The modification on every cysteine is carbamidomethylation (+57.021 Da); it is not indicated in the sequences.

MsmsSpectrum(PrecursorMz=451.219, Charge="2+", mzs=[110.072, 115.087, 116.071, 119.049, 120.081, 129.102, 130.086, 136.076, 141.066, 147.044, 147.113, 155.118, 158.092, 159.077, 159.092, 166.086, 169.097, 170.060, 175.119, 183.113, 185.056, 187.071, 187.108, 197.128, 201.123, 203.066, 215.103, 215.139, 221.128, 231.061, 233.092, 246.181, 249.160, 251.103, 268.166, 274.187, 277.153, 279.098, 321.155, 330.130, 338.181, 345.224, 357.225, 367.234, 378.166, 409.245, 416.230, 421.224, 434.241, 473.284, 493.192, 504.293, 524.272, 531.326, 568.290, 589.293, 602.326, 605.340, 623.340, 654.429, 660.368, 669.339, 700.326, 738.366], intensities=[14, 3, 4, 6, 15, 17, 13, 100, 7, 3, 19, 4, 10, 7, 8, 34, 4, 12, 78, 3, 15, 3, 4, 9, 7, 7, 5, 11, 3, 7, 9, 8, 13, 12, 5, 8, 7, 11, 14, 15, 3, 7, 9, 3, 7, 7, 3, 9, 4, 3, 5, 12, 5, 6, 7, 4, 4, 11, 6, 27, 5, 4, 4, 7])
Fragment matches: 147.113 (y1), 246.181 (y2), 409.245 (y3), 524.272 (y4), 623.340 (y5), 738.366 (y6), 279.098 (b2), 378.166 (b3), 493.192 (b4), 129.102 (y1-H2O), 130.086 (y1-NH3), 251.103 (a2), 330.130 (DVD internal), 136.076 (Y immonium)
Peptide: YDVDYVK
Match confidence: very high
Mods: none
Chemical formula: C42H60N8O14
Calculated monoisotopic mass: 900.4229 Da
Share of listed intensity explained: 33%
Bonds covered: 6 of 6
Measured neutral mass: 900.423 Da
Order not shown by the fragments: none

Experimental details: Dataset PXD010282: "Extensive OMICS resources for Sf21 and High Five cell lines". The study's record names Spodoptera frugiperda and Trichoplusia ni. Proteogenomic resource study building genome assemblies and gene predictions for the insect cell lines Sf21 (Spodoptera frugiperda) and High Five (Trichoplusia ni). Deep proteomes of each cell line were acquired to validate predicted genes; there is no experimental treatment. Sample details: strain: Sf21; material: cells; extract: tryptic peptides, high pH reversed-phase prefractionated; method: MaxQuant Andromeda peak list, HCD FTMS. Protein cleavage by trypsin. Fragment peaks have been charge-reduced to 1+ wherever their charge could be determined.